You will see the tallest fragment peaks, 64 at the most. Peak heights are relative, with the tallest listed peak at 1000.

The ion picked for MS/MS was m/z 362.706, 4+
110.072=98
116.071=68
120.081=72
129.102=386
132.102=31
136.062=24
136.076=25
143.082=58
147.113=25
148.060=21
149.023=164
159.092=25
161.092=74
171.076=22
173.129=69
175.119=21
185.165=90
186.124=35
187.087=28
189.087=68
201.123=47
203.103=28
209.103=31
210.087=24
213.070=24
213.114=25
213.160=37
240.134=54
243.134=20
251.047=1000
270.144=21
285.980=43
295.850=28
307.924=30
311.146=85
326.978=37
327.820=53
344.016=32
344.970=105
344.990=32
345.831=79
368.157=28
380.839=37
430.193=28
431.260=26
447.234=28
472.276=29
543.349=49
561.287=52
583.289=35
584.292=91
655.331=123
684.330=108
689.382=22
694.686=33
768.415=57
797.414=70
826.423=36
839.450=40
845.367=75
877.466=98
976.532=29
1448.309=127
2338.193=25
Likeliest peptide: TEKLVTSKGDKEL [90%]
Calculated mass: 1446.7930 Da; Share of listed intensity explained: 7%; Backbone bonds with an ion: 5 of 12; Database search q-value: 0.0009; Protein's organism: Homo sapiens; Order not fixed by the main ion series: T1-L4, T6-S7, G9-E12
Interpreted peaks:
y8	877.466
y5	561.287
y1	132.102
y9	976.532
b4	472.276
a2	203.103
y6	689.382
y2-18	243.134

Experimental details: Source organism: Homo sapiens. Conditions of this sample: material: wound fluid; method: Q Exactive HF-X, label free, data-dependent acquisition. The spectra come from peptides that were not subjected to protease digestion.